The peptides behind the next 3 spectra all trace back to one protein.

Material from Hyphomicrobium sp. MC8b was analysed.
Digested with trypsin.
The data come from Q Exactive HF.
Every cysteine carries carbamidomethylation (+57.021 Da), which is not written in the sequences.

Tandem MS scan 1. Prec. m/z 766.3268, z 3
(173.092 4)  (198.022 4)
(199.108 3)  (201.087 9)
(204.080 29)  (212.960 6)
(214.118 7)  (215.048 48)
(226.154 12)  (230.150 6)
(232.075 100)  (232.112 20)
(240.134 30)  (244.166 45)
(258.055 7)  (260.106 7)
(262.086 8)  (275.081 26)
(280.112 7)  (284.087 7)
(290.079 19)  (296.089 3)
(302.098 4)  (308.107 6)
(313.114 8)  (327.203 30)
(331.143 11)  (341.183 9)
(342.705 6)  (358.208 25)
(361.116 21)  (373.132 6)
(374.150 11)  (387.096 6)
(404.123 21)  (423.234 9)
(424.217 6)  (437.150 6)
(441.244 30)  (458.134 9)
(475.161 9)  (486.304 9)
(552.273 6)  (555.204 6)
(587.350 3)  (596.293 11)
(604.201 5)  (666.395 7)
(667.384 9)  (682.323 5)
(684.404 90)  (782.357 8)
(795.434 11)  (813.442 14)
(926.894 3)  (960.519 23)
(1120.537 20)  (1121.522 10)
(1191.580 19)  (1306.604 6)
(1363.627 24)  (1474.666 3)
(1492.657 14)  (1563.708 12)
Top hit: ACVNCEAEGDACFEPTKNPK [very high, 99%]
Ions assigned:
mz,ion
173.09,internal EA-CO
199.11,internal PT
201.09,internal EA
204.08,a2
214.12,internal VN
226.15,y2-H2O
230.15,internal TK
232.08,b2
232.11,internal CV-CO
244.17,y2
260.11,internal CV
262.09,internal CE-CO
275.08,internal NC
280.11,internal CF-CO
284.09,internal EGD-H2O
290.08,internal CE
302.10,internal EGD
308.11,internal CF
327.20,internal PTK
331.14,b3
341.18,y3-NH3
342.71,y6++
358.21,y3
361.12,internal CEA
373.13,internal AEGD
374.15,internal CVN
404.12,internal NCE
437.15,internal CFE
441.24,internal PTKN
475.16,internal NCEA
486.30,y4
587.35,y5
596.29,y10++
666.40,y6-H2O
667.38,y6-NH3
682.32,y12++
684.40,y6
782.36,y14++
795.43,y7-H2O
813.44,y7
926.89,y16++
960.52,y8
1120.54,y9
1191.58,y10
1306.60,y11
1363.63,y12
1474.67,y13-H2O
1492.66,y13
1563.71,y14

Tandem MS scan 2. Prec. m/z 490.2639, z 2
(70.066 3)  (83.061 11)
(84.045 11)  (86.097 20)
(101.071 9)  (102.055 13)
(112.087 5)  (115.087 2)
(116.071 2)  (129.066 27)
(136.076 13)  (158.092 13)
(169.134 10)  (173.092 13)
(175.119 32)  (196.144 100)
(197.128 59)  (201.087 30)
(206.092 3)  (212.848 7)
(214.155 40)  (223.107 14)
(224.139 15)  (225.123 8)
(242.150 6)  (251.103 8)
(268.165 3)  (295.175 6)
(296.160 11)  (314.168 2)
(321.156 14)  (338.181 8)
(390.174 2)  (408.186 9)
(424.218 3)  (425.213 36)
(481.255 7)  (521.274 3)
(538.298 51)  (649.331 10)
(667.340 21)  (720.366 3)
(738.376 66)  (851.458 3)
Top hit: QIAELSYR [very high, 99%]
Ions assigned:
mz,ion
84.05,E-H2O immonium
86.10,L/I immonium
101.07,a1
102.06,E immonium
112.09,R-NH3 immonium
136.08,Y immonium
158.09,y1-NH3
173.09,internal AE-CO
175.12,y1
201.09,internal AE
214.16,a2
223.11,internal SY-CO
224.14,b2-H2O
225.12,b2-NH3
242.15,b2
251.10,internal SY
295.18,b3-H2O
296.16,b3-NH3
314.17,internal IAE
321.16,y2-NH3
338.18,y2
408.19,y3-NH3
424.22,b4-H2O
425.21,y3
481.26,precursor-H2O++
521.27,y4-NH3
538.30,y4
649.33,y5-H2O
667.34,y5
720.37,y6-H2O
738.38,y6
851.46,y7

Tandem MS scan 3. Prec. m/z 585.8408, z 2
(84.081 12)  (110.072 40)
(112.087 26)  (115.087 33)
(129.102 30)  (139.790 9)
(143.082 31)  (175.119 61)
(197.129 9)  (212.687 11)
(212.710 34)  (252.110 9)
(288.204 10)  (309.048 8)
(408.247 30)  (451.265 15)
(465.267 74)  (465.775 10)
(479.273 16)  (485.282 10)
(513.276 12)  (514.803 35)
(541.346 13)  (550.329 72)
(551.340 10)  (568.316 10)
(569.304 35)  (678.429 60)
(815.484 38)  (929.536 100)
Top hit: AAVGGHKVYLR [very high, 99%]
Ions assigned:
mz,ion
84.08,K-NH3 immonium
110.07,H immonium
112.09,R-NH3 immonium
115.09,a2
143.08,b2
175.12,y1
252.11,internal GGH
288.20,y2
408.25,y6++
451.27,y3
465.27,y8++
514.80,y9++
550.33,y4
678.43,y5
815.48,y6
929.54,y8

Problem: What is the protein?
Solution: Vitamin B12-dependent ribonucleotide reductase (SAMN04488557_1937, A0A1I7NFM8, Hyphomicrobium facile).

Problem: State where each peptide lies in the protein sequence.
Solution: ACVNCEAEGDACFEPTKNPK (324-343), QIAELSYR (533-540), AAVGGHKVYLR (991-1001).

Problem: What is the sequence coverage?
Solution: Together they cover 39 out of 1253 residues (3%).